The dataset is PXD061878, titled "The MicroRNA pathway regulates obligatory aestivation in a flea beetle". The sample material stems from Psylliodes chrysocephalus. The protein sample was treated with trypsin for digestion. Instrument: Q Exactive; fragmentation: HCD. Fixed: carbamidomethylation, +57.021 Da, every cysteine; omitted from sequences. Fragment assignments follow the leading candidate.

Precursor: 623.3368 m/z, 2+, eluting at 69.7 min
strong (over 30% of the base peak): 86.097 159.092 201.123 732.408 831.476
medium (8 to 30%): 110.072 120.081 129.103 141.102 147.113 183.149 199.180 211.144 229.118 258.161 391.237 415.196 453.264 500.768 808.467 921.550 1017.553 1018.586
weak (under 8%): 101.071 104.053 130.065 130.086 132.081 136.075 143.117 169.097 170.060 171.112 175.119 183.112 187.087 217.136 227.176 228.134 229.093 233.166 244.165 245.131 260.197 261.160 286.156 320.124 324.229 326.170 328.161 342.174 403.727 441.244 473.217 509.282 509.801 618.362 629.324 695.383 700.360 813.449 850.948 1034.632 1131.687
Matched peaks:
- L/I immonium, 86.097
- M immonium, 104.053
- y1-H2O, 129.103
- y1-NH3, 130.086
- y1, 147.113
- W immonium, 159.092
- a2, 201.123
- int(IM-CO), 217.136
- int(NI), 228.134
- int(NN), 229.093
- b2, 229.118
- int(IM), 245.131
- int(WV-CO), 258.161
- y2, 260.197
- int(WV), 286.156
- int(VNN), 328.161
- int(NNI), 342.174
- y3, 391.237
- b3, 415.196
- int(VNNI), 441.244
- int(NNIM), 473.217
- y8-NH3²⁺, 500.768
- y8²⁺, 509.282
- y5, 618.362
- y6, 732.408
- y7, 831.476
- y8, 1017.553
Candidates, best first:
* DLWVNNIMLK (0.99)
Modifications: none
Molecular formula: C57H92N14O15S
Calculated monoisotopic mass: 1244.6587 Da
Precursor error: +0.3 ppm
Protein: CHK kinase-like domain-containing protein (PSYICH_LOCUS1681, A0A9P0G8F4)